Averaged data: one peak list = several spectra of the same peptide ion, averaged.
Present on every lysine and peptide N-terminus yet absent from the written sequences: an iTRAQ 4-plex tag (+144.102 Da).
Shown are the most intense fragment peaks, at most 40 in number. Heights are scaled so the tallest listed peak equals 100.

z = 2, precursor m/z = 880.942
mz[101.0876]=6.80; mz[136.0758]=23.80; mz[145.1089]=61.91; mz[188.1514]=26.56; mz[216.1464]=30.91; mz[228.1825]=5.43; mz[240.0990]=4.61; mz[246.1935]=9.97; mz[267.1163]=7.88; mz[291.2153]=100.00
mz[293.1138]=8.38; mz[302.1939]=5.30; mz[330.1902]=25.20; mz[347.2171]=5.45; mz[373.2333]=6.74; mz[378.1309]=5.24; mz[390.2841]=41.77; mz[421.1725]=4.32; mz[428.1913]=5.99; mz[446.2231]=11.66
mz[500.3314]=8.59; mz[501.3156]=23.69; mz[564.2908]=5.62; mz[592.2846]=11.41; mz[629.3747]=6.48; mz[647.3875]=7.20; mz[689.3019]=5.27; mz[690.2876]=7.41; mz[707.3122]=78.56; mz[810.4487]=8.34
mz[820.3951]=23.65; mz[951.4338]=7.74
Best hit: ANDFDLMYEQVK, probability 99%
Modified residues: only the fixed ones
Molecular formula: C73[13C]6H121N17[15N]2O24S
Bonds covered: 9 of 11
Protein: Phosphoribulokinase, chloroplastic (At1g32060, P25697)
Fragment matches: [(291.22, "y(1)"), (707.31, "b(5)"), (145.11, "tag ion"), (390.28, "y(2)"), (216.15, "b(1)"), (188.15, "a(1)"), (330.19, "b(2)"), (136.08, "immonium Y"), (501.32, "y(3)-17"), (820.40, "b(6)"), (592.28, "b(4)"), (500.33, "y(3)-18"), (293.11, "int. YE"), (810.45, "y(5)"), (951.43, "b(7)"), (690.29, "b(5)-17"), (647.39, "y(4)"), (629.37, "y(4)-18"), (428.19, "b(3)-17"), (564.29, "a(4)"), (302.19, "a(2)"), (689.30, "b(5)-18"), (378.13, "int. DFD"), (421.17, "int. YEQ")]

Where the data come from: Origin (species): Arabidopsis thaliana. The data were collected using HCD fragmentation.